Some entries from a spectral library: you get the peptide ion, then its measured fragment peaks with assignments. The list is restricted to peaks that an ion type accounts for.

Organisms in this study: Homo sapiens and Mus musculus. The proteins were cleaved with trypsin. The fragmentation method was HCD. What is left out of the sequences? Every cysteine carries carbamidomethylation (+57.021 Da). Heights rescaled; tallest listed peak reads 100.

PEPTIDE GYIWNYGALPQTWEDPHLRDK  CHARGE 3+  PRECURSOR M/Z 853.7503
110.071 <5%> (immonium H);
129.102 <6%> (y1-H2O);
136.076 <22%> (immonium Y);
147.113 <6%> (y1);
159.092 <51%> (immonium W);
193.097 <37%> (a2);
221.092 <40%> (b2);
226.118 <14%> (PQ internal);
250.118 <5%> (NY-CO internal);
272.176 <8%> (IW-CO internal);
278.114 <7%> (NY internal);
292.129 <13%> (YGA internal);
300.171 <10%> (IW internal);
301.129 <14%> (WN internal);
327.166 <8%> (PQT internal);
334.176 <23%> (b3);
335.135 <10%> (NYG internal);
383.223 <9%> (y6++);
406.171 <17%> (NYGA internal);
418.242 <7%> (y3);
520.256 <11%> (b4);
531.326 <5%> (y4);
617.273 <7%> (b5-NH3);
634.298 <5%> (b5);
752.366 <11%> (y12-H2O++);
757.315 <27%> (PQTWED internal);
761.376 <88%> (y12++);
765.436 <100%> (y6);
780.340 <7%> (b6-NH3);
797.362 <6%> (b6);
817.915 <20%> (y13++);
880.461 <13%> (y7);
881.948 <48%> (y15++);
963.476 <36%> (y16++);
1009.511 <11%> (y8);
1011.981 <7%> (y17-NH3++);
1020.501 <29%> (y17++);
1021.487 <14%> (b9-NH3);
1113.546 <26%> (y18++);
1195.582 <14%> (y9);
1296.630 <16%> (y10);
1424.686 <5%> (y11);
1521.746 <70%> (y12);
1634.821 <5%> (y13)
ID confidence: 0.99

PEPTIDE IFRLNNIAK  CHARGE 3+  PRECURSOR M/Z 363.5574
120.081 <29%> (immonium F);
129.102 <54%> (y1-H2O);
129.114 <3%> (immonium R);
130.086 <33%> (y1-NH3);
147.113 <59%> (y1);
200.139 <9%> (y2-H2O);
201.123 <4%> (y2-NH3);
209.135 <3%> (b3++);
218.150 <43%> (y2);
228.135 <5%> (LN internal);
233.164 <9%> (a2);
304.177 <4%> (FR internal);
331.234 <4%> (y3);
342.179 <3%> (LNN internal);
379.720 <2%> (b6++);
389.265 <4%> (a3);
400.236 <2%> (b3-NH3);
406.243 <2%> (y7-NH3++);
414.756 <15%> (y7++);
417.257 <4%> (b3);
445.276 <4%> (y4);
479.775 <16%> (y8-NH3++);
488.290 <100%> (y8++);
498.279 <10%> (RLNN internal);
531.305 <10%> (FRLN internal);
644.388 <7%> (b5);
672.408 <4%> (y6);
730.435 <34%> (a6);
741.405 <7%> (b6-NH3);
758.431 <38%> (b6)
ID confidence: 0.99

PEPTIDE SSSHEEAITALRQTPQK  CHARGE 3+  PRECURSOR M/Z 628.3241
110.071 <70%> (immonium H);
129.102 <100%> (y1-H2O);
130.086 <39%> (y1-NH3);
147.113 <84%> (y1);
228.134 <24%> (y4-H2O++);
372.221 <22%> (y3);
528.196 <16%> (b5);
613.855 <18%> (y11++);
622.323 <30%> (precursor-H2O+++);
622.646 <43%> (precursor-NH3+++);
678.397 <22%> (y12++);
728.276 <28%> (b7);
742.903 <66%> (y13++);
747.365 <25%> (b14-H2O++);
756.376 <47%> (b14++);
811.430 <30%> (y14++);
854.937 <21%> (y15++);
868.927 <26%> (b16++)
ID confidence: 0.99